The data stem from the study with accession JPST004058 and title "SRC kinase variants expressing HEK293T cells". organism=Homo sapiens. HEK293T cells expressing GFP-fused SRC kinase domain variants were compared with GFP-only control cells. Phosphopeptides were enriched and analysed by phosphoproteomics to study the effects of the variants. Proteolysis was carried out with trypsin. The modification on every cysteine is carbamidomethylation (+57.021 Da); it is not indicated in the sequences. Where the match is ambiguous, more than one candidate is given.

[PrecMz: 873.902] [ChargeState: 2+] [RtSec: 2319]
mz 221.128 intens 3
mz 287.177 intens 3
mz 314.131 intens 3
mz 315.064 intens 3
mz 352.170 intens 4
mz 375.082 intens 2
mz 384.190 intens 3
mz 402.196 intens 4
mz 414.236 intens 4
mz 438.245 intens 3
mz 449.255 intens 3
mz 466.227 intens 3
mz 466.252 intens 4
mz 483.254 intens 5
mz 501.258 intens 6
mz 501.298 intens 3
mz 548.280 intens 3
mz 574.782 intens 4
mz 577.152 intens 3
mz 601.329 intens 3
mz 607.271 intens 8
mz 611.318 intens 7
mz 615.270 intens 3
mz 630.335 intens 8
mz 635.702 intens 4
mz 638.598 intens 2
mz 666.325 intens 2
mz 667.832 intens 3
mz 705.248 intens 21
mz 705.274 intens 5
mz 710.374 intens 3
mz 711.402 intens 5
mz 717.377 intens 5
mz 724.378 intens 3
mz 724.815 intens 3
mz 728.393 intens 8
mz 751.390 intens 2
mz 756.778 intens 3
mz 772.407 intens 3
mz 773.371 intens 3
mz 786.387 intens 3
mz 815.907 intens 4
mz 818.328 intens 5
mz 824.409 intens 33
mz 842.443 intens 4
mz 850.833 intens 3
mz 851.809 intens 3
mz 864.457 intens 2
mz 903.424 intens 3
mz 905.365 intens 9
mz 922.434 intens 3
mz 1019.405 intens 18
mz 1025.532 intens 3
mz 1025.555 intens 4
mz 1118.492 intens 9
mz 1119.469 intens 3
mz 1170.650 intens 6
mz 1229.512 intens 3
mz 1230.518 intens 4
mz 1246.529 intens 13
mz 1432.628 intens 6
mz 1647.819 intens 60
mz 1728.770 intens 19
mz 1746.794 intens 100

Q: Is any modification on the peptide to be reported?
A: Yes, specifically phosphorylation on S15.

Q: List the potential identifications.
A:
* GGSISVQVNSIKFDS(+79.97)E 0.99

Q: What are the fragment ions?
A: 315.064 (y2), 384.190 (b5-H2O), 402.196 (b5), 414.236 (internal SVQV), 483.254 (b6-H2O), 501.258 (b6), 574.782 (y10-H3PO4++), 577.152 (y4), 607.271 (y5-H3PO4), 611.318 (b7-H2O), 615.270 (y10-NH3++), 667.832 (y12-H3PO4++), 705.248 (y5), 710.374 (b8-H2O), 724.378 (y13-H3PO4++), 728.393 (b8), 751.390 (b15-H3PO4++), 773.371 (y13++), 818.328 (y6), 842.443 (b9), 905.365 (y7), 1019.405 (y8), 1025.532 (b11-NH3), 1118.492 (y9), 1170.650 (b12), 1229.512 (y10-NH3), 1230.518 (y10-NH3 isotope), 1246.529 (y10), 1432.628 (y12), 1746.794 (prec)

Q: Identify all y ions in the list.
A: y2, y4, y5, y6, y7, y8, y9, y10, y12 and y13.